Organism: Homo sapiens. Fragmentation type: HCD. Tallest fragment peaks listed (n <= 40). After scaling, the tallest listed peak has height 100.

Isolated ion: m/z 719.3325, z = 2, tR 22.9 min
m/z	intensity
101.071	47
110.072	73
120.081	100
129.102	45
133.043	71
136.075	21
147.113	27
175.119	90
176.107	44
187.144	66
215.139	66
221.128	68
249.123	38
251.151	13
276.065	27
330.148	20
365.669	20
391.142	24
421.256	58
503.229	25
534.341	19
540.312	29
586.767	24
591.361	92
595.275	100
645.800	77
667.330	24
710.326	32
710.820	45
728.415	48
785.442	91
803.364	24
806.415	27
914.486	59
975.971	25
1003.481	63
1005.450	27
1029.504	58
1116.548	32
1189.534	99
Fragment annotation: 175.119 -> y1 | 421.256 -> y3 | 534.341 -> y4 | 591.361 -> y5 | 728.415 -> y6 | 785.442 -> y7 | 914.486 -> y8 | 1029.504 -> y9 | 1189.534 -> y10 | 595.275 -> y10++ | 645.800 -> y11++ | 249.123 -> b2 | 586.767 -> y10-NH3++ | 391.142 -> b3-H2O | 221.128 -> a2 | 710.326 -> precursor-H2O++ | 710.820 -> precursor-NH3++ | 276.065 -> internal-C(cam)D | 110.072 -> imm. H | 120.081 -> imm. F | 133.043 -> imm. C(cam)
Putative peptide: FTC(cam)DEGHGIFVR (prob. 99%)
Mods: carbamidomethylation on C3
Bond coverage: 10 of 11
Protein match: Dynactin subunit 1 (DCTN1, Q14203)
Organism: Homo sapiens
Measured neutral mass: 1436.650 Da
Order not shown by the fragments: F10-V11